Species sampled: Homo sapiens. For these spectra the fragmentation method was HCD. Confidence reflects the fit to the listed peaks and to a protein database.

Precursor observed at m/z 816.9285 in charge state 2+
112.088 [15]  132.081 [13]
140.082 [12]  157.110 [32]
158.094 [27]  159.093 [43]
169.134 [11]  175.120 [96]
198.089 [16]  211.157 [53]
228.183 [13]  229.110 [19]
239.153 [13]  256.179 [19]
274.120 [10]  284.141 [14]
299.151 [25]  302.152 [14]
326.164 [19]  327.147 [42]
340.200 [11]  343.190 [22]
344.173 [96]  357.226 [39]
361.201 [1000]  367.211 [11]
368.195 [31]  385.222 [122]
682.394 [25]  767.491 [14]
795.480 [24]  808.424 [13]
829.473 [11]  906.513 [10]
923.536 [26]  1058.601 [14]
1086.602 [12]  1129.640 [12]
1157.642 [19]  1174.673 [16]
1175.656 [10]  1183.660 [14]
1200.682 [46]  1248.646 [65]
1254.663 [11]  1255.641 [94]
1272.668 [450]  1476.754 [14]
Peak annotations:
112.088 → immonium R-NH3
157.110 → y_1-H2O
158.094 → y_1-NH3
159.093 → immonium W
175.120 → y_1
228.183 → a_2
239.153 → b_2-NH3
256.179 → b_2
343.190 → y_2-H2O
344.173 → y_2-NH3
357.226 → a_3
361.201 → y_2
367.211 → b_3-H2O
368.195 → b_3-NH3
385.222 → b_3
682.394 → b_6
795.480 → b_7
808.424 → precursor-NH3^2+
906.513 → b_8-NH3
923.536 → b_8
1058.601 → a_9
1086.602 → b_9
1129.640 → a_10
1157.642 → b_10
1248.646 → y_10
1254.663 → b_11-H2O
1255.641 → b_11-NH3
1272.668 → b_11
1476.754 → y_12
What it could be:
#1 RVEPSLLQYADWR (fairly confident, 90%)
Formula: C74H113N21O21
From protein: 1-aminocyclopropane-1-carboxylate synthase-like protein 1 (ACCS, Q96QU6)
Species: Homo sapiens
Stretches of unproven order: P4-L6